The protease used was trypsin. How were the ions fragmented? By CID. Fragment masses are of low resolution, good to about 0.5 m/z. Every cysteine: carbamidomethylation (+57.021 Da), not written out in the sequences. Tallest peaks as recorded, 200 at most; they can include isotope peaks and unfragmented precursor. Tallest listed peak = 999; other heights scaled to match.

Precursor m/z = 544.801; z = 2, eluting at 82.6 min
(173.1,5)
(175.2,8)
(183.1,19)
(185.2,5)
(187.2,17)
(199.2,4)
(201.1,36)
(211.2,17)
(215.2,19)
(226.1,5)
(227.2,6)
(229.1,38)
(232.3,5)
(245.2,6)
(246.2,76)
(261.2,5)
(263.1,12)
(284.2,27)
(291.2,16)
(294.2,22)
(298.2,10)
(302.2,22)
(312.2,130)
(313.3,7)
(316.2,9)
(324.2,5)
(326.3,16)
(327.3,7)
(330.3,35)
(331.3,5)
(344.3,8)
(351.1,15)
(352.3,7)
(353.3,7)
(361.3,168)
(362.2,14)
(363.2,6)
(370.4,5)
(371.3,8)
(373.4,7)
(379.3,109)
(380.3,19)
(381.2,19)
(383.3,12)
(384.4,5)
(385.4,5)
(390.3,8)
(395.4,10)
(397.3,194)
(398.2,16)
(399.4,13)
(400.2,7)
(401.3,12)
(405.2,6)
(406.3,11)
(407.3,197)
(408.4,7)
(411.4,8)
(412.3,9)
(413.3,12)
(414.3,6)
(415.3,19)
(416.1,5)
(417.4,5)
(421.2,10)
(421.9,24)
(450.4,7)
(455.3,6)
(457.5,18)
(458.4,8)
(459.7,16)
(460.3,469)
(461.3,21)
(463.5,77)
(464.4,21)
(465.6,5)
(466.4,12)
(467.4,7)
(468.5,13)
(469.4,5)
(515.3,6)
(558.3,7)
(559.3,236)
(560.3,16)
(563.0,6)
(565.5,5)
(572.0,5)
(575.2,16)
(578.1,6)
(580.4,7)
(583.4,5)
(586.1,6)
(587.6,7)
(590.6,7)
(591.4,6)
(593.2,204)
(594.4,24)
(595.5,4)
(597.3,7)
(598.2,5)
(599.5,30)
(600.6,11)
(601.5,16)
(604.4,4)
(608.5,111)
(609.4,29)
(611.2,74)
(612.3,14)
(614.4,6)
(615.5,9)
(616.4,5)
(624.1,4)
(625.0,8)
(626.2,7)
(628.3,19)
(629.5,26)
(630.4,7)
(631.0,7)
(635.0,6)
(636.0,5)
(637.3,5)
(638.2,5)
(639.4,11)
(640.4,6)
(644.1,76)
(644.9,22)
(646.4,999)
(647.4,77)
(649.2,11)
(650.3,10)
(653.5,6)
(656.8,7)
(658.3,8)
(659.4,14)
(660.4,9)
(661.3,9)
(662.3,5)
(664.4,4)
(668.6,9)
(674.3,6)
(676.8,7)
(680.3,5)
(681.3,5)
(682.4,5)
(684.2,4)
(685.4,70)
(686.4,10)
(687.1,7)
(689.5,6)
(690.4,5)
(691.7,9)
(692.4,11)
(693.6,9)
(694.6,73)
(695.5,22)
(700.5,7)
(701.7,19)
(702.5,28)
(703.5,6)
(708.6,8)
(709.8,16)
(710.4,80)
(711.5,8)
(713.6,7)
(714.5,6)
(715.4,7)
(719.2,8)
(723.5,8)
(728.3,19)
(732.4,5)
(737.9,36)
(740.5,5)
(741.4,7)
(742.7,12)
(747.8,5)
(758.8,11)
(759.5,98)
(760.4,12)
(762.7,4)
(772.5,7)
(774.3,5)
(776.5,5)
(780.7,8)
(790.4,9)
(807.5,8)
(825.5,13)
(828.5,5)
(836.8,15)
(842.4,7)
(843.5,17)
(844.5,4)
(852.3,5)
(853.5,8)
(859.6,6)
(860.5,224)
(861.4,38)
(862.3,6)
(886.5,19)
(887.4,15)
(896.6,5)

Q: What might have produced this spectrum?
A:
- EVTISVVDAR - 99%

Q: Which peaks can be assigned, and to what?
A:
201.1 a2
246.2 y2
302.2 a3
312.2 b3-18
330.3 b3
361.3 y3
362.2 y3+i
460.3 y4
461.3 y4+i
559.3 y5
560.3 y5+i
629.5 b6
630.4 b6+i
646.4 y6
647.4 y6+i
710.4 b7-18
711.5 b7-18+i
759.5 y7
760.4 y7+i
860.5 y8
861.4 y8+i

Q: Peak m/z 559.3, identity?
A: The ion observed at m/z 559.3 is y5. It represents the last 5 residues (VVDAR), charge 1+.

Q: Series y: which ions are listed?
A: y2, y3, y4, y5, y6, y7 and y8.

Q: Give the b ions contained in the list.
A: b3 and b6.

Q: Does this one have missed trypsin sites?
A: None.